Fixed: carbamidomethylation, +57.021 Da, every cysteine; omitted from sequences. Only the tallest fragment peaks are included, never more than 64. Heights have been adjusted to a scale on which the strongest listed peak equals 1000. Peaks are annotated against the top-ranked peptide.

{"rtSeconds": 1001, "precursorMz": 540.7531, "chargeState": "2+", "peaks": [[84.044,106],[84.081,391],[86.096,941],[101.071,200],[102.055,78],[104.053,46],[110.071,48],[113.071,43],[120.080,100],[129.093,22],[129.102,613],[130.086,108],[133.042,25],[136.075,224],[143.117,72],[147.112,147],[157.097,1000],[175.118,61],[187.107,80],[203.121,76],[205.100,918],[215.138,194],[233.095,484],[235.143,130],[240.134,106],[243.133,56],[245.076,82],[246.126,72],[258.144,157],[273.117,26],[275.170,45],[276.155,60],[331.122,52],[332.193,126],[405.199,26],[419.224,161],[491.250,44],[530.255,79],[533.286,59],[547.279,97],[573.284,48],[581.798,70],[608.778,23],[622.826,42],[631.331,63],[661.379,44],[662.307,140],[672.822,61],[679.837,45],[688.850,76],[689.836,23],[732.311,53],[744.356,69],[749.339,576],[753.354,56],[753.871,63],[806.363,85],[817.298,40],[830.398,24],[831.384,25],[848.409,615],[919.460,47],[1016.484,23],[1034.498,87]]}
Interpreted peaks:
84.044	Q-NH3 immonium
84.081	K-NH3 immonium
101.071	Q immonium
104.053	M immonium
129.102	y_1-H2O
130.086	y_1-NH3
147.112	y_1
205.100	a_2
233.095	b_2
258.144	y_2-NH3
273.117	int. QSG
275.170	y_2
331.122	int. SDQ
332.193	y_3
419.224	y_4
530.255	y_5-NH3
547.279	y_5
662.307	y_6
732.311	y_7-NH3
749.339	y_7
830.398	y_8-H2O
831.384	y_8-NH3
848.409	y_8
What it could be:
* TMVSDQSGQK (confidence 0.99)
Measured neutral mass: 1079.492 Da

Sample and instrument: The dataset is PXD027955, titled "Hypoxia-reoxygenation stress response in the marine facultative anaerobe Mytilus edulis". The sample is from Mytilus edulis. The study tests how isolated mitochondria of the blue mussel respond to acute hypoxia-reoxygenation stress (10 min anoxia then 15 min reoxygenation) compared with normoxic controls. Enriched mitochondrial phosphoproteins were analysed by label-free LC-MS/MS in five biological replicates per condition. Recorded for this sample: material: digestive gland mitochondria; extract: phosphoprotein enrichment; treatment: normoxic control. The sample was digested using trypsin. Source instrument: Q Exactive.